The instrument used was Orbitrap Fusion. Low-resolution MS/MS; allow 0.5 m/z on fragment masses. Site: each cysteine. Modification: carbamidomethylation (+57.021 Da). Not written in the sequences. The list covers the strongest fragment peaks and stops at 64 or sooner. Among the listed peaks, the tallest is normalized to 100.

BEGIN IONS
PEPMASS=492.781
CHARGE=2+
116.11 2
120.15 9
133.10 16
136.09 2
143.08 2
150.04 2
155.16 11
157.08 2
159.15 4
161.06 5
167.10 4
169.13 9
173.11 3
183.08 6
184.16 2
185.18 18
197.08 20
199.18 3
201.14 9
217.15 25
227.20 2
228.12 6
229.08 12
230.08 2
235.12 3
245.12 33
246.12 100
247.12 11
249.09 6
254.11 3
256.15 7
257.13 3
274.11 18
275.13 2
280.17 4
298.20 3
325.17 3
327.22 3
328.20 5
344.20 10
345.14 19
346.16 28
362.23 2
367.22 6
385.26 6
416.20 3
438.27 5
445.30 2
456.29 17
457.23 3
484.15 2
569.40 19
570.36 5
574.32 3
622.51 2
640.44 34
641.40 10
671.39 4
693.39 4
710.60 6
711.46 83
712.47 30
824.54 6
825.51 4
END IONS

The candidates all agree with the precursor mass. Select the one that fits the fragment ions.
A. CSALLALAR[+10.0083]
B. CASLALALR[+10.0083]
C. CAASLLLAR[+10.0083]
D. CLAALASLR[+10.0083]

The answer is D.

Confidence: 99%
Fragment matches: 133.10 a1, 167.10 y1-H2O, 185.18 y1, 246.12 a2, 256.15 b2-H2O, 274.11 b2, 280.17 y2-H2O, 298.20 y2, 327.22 b3-H2O, 345.14 b3, 367.22 y3-H2O, 385.26 y3, 416.20 b4, 438.27 y4-H2O, 456.29 y4, 457.23 y4 13C, 569.40 y5, 570.36 y5 13C, 622.51 y6-H2O, 640.44 y6, 641.40 y6 13C, 693.39 y7-H2O, 711.46 y7, 712.47 y7 13C, 824.54 y8, 825.51 y8 13C